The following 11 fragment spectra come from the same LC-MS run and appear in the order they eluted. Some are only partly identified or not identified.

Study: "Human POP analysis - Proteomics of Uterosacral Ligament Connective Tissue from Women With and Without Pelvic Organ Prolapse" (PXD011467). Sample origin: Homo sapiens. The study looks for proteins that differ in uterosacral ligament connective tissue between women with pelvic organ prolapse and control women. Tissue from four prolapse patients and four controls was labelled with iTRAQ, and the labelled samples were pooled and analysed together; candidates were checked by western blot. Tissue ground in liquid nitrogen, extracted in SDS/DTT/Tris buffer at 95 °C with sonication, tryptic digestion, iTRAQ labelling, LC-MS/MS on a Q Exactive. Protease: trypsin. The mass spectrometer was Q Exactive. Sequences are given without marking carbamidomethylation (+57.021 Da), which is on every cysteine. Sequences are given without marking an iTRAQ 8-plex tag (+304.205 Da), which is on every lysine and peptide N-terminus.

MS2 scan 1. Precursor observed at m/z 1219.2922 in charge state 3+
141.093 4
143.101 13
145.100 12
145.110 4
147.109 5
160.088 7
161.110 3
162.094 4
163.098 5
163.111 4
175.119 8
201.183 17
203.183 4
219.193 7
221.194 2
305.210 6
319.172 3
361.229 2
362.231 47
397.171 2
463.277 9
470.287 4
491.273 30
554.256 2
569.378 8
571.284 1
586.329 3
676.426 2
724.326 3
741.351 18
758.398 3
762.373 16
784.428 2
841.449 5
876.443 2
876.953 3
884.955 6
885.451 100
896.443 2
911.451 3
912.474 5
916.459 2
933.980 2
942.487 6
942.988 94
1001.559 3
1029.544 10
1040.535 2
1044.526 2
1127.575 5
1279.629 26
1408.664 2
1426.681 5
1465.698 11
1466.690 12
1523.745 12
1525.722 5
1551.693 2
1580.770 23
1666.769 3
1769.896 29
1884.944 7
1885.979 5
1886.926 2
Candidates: {"GLHGEFGLPGPAGPRGERGPPGESGAAGPTGPIGSR with an M+2 precursor": "90%"}
Calculated mass: 3652.8765 Da | Order not fixed by the main ion series: L2-E23, G25-A26, P29-T30, G31-I33, G34-S35
Assignments:
- b1, 362.231
- y1, 175.119
- y3^2, 160.088
- cleaved tag, 305.210
- y13, 1127.575
- y10, 912.474
- y9, 841.449
- y3, 319.172
- y6, 586.329
- y8, 784.428
- y20-H2O^2, 916.459
- y12, 1040.535

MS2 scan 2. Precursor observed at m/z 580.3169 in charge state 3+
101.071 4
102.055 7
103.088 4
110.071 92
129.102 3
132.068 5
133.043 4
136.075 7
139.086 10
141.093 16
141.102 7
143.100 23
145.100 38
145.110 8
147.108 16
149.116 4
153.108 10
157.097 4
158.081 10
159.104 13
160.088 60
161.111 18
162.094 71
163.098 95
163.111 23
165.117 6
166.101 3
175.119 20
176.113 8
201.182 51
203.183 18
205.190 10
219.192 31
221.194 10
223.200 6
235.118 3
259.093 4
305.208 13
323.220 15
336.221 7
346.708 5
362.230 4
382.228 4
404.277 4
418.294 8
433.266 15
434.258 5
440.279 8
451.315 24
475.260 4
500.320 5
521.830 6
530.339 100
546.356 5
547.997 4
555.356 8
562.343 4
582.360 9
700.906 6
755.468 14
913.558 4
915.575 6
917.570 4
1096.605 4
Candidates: none found

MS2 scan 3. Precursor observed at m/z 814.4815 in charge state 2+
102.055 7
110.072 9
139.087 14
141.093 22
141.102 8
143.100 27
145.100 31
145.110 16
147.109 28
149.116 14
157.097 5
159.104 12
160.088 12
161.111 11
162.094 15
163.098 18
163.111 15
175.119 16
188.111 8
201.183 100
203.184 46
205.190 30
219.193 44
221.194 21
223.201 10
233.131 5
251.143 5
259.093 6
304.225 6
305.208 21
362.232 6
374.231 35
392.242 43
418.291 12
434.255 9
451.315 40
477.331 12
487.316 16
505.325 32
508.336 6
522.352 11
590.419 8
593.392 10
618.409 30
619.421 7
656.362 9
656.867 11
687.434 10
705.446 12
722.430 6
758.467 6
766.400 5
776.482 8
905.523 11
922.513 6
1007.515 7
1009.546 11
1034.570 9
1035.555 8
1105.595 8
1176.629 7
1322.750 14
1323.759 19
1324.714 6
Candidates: {"SLLSAEEAAK with an M+1 precursor": "99%"}
Calculated mass: 1625.9450 Da | Order not fixed by the main ion series: none
Assignments:
- b1, 392.242
- y1, 451.315
- b2, 505.325
- b3, 618.409
- cleaved tag, 305.208
- b2-H2O, 487.316
- a2, 477.331
- b4, 705.446
- b6, 905.523
- y2, 522.352
- y7, 1009.546
- b4-H2O, 687.434
- y3, 593.392
- b7, 1034.570
- b5, 776.482
- a3, 590.419
- b8, 1105.595
- b9, 1176.629
- imm(E), 102.055
- b5-H2O, 758.467
- y4, 722.430
- y6, 922.513

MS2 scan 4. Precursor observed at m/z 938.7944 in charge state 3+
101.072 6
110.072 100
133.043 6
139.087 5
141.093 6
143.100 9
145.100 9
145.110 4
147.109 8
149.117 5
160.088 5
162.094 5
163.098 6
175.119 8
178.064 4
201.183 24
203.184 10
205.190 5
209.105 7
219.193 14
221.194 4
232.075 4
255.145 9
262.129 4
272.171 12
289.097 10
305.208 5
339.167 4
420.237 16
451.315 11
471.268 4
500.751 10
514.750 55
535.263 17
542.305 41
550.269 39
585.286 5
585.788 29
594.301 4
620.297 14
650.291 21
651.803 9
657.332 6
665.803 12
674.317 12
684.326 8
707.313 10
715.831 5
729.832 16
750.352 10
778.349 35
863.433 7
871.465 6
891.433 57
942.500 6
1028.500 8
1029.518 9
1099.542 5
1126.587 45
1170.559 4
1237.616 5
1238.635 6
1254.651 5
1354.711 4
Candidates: {"DDDGALHAACQVQPSATLDAAQPR with an M+3 precursor": "99%"}
Calculated mass: 2810.3560 Da | Order not fixed by the main ion series: T17-L18, A21-Q22
Assignments:
- imm(H), 110.072
- b6, 891.433
- b7^2, 514.750
- y11, 1126.587
- y5, 542.305
- b8^2, 550.269
- b5, 778.349
- b9^2, 585.788
- b3, 650.291
- b2, 535.263
- b1, 420.237
- b11^2, 729.832
- b10^2, 665.803
- y2, 272.171
- b4, 707.313
- a5, 750.352
- int. CQ, 289.097
- y2-NH3, 255.145
- y10, 1029.518
- y1, 175.119
- b7, 1028.500
- int. HA, 209.105
- imm(C(cam)), 133.043
- y6, 657.332
- y9, 942.500
- imm(Q), 101.072
- y8, 871.465
- y12-NH3, 1237.616
- y12, 1254.651
- int. PSATLD, 585.286
- b8, 1099.542
- y4, 471.268
- b9, 1170.559
- int. AC, 232.075

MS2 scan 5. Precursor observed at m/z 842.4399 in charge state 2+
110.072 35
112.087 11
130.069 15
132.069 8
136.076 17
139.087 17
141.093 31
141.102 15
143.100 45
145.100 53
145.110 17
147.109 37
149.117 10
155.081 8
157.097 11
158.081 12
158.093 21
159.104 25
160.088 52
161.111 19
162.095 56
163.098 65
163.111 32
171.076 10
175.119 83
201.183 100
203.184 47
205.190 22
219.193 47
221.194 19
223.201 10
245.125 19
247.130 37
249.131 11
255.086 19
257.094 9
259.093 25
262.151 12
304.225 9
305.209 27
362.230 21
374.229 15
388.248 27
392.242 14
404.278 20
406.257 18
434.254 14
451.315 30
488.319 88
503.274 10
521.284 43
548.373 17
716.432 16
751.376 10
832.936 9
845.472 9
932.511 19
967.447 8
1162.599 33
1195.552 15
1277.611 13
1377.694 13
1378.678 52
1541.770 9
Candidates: {"TDTESELDLISR with an M+1 precursor": "99%"}
Calculated mass: 1681.8677 Da | Order not fixed by the main ion series: T3-E4, L7-D8
Assignments:
- y4, 488.319
- y1, 175.119
- b2, 521.284
- y10, 1162.599
- y1-NH3, 158.093
- y2-NH3, 245.125
- y8, 932.511
- b1, 406.257
- y6, 716.432
- b8, 1195.552
- y11, 1277.611
- y2, 262.151
- imm(R-NH3), 112.087
- b2-H2O, 503.274
- b4, 751.376
- precursor-H2O^2, 832.936
- y7, 845.472
- b6, 967.447

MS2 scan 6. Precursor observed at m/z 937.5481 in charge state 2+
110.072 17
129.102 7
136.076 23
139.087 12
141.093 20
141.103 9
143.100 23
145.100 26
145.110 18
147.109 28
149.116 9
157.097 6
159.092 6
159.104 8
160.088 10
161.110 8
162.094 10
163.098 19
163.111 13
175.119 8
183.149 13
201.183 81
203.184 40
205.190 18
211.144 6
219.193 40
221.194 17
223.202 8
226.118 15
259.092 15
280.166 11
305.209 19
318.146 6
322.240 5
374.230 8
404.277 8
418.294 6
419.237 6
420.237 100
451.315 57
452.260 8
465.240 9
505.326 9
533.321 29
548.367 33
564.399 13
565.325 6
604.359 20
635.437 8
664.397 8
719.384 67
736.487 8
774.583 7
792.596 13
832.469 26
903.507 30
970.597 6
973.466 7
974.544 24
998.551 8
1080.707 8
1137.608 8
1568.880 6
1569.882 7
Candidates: {"DLADLAAYTALK with an M+1 precursor": "99%"}
Calculated mass: 1872.0818 Da | Order not fixed by the main ion series: none
Assignments:
- b1, 420.237
- b4, 719.384
- y1, 451.315
- b6, 903.507
- b2, 533.321
- b5, 832.469
- b7, 974.544
- imm(Y), 136.076
- b3, 604.359
- cleaved tag, 305.209
- y2, 564.399
- a2, 505.326
- y4, 736.487
- b8, 1137.608
- y3, 635.437

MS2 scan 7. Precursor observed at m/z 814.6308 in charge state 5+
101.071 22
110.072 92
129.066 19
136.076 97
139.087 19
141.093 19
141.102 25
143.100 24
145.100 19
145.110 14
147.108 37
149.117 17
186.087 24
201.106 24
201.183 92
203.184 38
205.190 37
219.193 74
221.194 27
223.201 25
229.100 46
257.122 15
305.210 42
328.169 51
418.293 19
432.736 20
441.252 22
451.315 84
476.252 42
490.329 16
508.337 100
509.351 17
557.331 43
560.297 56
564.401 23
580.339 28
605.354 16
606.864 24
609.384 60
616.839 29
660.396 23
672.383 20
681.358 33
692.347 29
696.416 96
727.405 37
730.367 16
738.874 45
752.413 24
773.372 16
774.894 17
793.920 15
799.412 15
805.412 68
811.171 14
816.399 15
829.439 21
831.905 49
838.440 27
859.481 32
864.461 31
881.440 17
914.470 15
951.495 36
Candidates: {"FGAFHSPALEDADFDGKPMVLVAGQYSTGK with an M+1 precursor": "98%"}
Calculated mass: 4067.1231 Da | Order not fixed by the main ion series: F1-A3, P7-A8, A12-D13, F14-K17, P18-M19, L21-Q25
Assignments:
- y2, 508.337
- imm(Y), 136.076
- y4, 696.416
- imm(H), 110.072
- y1, 451.315
- b17^3, 805.412
- y3, 609.384
- b8^2, 560.297
- int. PMV, 328.169
- b13^2, 831.905
- int. PM, 229.100
- b11^2, 738.874
- cleaved tag, 305.210
- b6^2, 476.252
- b4, 727.405
- b6, 951.495
- b10^2, 681.358
- y5, 859.481
- b5, 864.461
- b9^2, 616.839
- b3, 580.339
- int. PM-CO, 201.106
- int. GQ, 186.087
- imm(Q), 101.071
- int. PMVL, 441.252
- b5^2, 432.736
- int. GA, 129.066
- b19^3, 881.440
- y2-H2O, 490.329
- int. DGK, 605.354
- int. AGQ, 257.122
- b20^3, 914.470

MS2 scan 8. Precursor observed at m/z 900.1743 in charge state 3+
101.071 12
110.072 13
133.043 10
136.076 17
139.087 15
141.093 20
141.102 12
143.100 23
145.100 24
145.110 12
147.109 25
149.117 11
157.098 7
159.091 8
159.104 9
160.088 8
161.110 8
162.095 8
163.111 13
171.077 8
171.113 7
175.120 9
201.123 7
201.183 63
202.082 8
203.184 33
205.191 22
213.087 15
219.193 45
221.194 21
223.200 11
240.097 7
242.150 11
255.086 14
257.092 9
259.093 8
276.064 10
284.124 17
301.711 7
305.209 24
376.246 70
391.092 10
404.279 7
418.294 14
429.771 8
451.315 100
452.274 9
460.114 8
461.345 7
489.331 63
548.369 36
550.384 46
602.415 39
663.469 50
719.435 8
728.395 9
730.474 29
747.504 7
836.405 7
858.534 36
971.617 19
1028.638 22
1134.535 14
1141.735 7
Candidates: {"AILQQLGLNSTCDDSILVK with an M+2 precursor": "95%", "AILQQLGLN[Deamidated]STCDDSILVK with an M+1 precursor": "5%"}
Calculated mass: 2695.5040 Da | Order not fixed by the main ion series: L8-I16
Assignments for the first candidate:
- y1, 451.315
- b1, 376.246
- b2, 489.331
- y3, 663.469
- y2, 550.384
- b3, 602.415
- b5, 858.534
- b4, 730.474
- cleaved tag, 305.209
- b7, 1028.638
- b6, 971.617
- imm(Q), 101.071
- imm(C(cam)), 133.043
- int. CDD, 391.092

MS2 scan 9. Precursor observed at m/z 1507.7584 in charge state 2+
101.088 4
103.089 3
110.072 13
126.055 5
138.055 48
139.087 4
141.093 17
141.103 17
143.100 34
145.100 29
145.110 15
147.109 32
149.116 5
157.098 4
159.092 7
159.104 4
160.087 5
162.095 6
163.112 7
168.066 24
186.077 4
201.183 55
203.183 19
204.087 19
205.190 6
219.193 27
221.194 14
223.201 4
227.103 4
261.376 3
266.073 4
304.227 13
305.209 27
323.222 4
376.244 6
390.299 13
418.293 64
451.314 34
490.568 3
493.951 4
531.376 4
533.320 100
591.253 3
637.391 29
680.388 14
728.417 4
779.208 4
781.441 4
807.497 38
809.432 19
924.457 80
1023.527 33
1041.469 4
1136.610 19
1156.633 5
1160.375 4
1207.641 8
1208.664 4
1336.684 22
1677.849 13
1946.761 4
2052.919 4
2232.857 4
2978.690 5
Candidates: {"IDFEDVIAEPEGTHSFDGIWK with an M+1 precursor": "90%"}
Calculated mass: 3012.5330 Da | Order not fixed by the main ion series: P10-H14, S15-D17, G18-I19
Assignments:
- b2, 533.320
- b5, 924.457
- b1, 418.293
- y4, 807.497
- y1, 451.314
- b6, 1023.527
- y2, 637.391
- cleaved tag, 305.209
- b9, 1336.684
- b7, 1136.610
- b4, 809.432
- b3, 680.388
- a1, 390.299
- imm(H), 110.072
- y12, 1677.849
- b8, 1207.641
- imm(W), 159.092
- y7, 1156.633
- int. EP, 227.103

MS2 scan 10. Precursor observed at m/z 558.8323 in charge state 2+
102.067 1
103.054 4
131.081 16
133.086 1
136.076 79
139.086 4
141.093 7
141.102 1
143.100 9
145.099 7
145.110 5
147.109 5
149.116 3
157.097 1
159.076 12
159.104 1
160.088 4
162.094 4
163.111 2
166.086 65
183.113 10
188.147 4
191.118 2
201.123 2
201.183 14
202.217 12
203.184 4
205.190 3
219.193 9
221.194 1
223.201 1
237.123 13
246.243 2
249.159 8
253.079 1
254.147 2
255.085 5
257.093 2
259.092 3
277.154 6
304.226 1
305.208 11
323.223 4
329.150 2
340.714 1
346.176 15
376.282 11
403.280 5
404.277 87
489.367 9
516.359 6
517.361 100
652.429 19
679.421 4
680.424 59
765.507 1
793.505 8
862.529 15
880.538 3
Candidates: {"VLYLSAF": "98%"}
Calculated mass: 1115.6534 Da | Order not fixed by the main ion series: none
Assignments:
- b2, 517.361
- b1, 404.277
- imm(Y), 136.076
- y1, 166.086
- b3, 680.424
- a3, 652.429
- int. SA-CO, 131.081
- b5-H2O, 862.529
- y2, 237.123
- int. SA, 159.076
- cleaved tag, 305.208
- a1, 376.282
- int. LS-H2O, 183.113
- a2, 489.367
- int. LY-CO, 249.159
- b4, 793.505
- int. LY, 277.154
- b5, 880.538
- int. LS, 201.123
- a4, 765.507

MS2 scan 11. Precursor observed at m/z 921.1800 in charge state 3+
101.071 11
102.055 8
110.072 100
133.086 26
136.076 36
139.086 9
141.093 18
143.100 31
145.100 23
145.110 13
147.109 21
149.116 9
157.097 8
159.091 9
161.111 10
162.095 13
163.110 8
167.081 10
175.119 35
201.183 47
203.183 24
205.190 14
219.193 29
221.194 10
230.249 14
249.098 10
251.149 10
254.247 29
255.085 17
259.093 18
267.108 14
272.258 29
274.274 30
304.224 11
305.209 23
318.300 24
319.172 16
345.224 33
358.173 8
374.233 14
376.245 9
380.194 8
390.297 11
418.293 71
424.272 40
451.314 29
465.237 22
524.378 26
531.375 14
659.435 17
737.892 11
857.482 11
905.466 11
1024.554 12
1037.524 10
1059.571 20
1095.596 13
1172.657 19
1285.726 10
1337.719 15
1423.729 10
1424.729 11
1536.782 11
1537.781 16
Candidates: {"LLQYSDALEHLLTTGQGVVLER with an M+2 precursor": "99%"}
Calculated mass: 2758.5172 Da | Order not fixed by the main ion series: Y4-D6, L8-E9, G15-E21
Assignments:
- imm(H), 110.072
- b1, 418.293
- imm(Y), 136.076
- y1, 175.119
- cleaved tag, 305.209
- y10, 1059.571
- y11, 1172.657
- b3, 659.435
- b9, 1337.719
- b2, 531.375
- b7, 1095.596
- b6, 1024.554
- imm(Q), 101.071
- y8, 857.482
- a1, 390.297
- b10^2, 737.892
- y12, 1285.726
- imm(E), 102.055